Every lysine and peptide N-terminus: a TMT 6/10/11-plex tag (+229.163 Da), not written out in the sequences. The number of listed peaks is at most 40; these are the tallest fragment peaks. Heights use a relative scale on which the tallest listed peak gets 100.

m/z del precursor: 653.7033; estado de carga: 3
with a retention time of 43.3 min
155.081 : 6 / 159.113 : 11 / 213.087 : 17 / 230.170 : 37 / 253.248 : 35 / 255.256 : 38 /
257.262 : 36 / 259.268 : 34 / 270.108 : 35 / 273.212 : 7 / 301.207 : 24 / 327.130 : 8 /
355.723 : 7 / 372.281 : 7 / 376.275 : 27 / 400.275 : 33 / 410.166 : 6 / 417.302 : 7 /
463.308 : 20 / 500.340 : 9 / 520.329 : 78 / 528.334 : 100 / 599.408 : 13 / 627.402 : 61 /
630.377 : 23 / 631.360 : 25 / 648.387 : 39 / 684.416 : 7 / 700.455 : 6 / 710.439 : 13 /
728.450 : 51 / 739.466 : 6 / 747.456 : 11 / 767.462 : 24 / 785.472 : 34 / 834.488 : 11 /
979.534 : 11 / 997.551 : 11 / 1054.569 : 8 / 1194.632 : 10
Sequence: AVQVTGPDGASVQGSK
Match probability: 0.99
Formula: C78[13C]8H145N21[15N]2O28
Matched intensity: 80%
Bonds covered: 14 of 15
Species: Pisum sativum
Observed mass: 1958.088 Da
Peak identities:
int. GP	155.081
int. PD	213.087
cleaved tag	230.170
int. GPD	270.108
a_1	273.212
b_1	301.207
int. GPDG	327.130
a_2	372.281
y_1	376.275
b_2	400.275
y_2	463.308
a_3	500.340
y_3	520.329
b_3	528.334
a_4	599.408
b_4	627.402
y_4-H2O	630.377
y_4-NH3	631.360
y_4	648.387
a_5	700.455
b_5-H2O	710.439
b_5	728.450
y_5	747.456
b_6-H2O	767.462
b_6	785.472
y_6	834.488
b_8-H2O	979.534
b_8	997.551
b_9	1054.569
b_11-H2O	1194.632

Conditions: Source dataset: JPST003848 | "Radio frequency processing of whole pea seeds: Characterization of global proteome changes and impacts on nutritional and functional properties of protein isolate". The analysed material came from Lathyrus oleraceus subsp. oleraceus. Protein isolate from pea seeds, TMT labelling, fractionation into 8 fractions per plex, LC-MS/MS on Q Exactive. Sample details: material: seed protein isolate. The digestion used trypsin. Mass spectrometer: Q Exactive.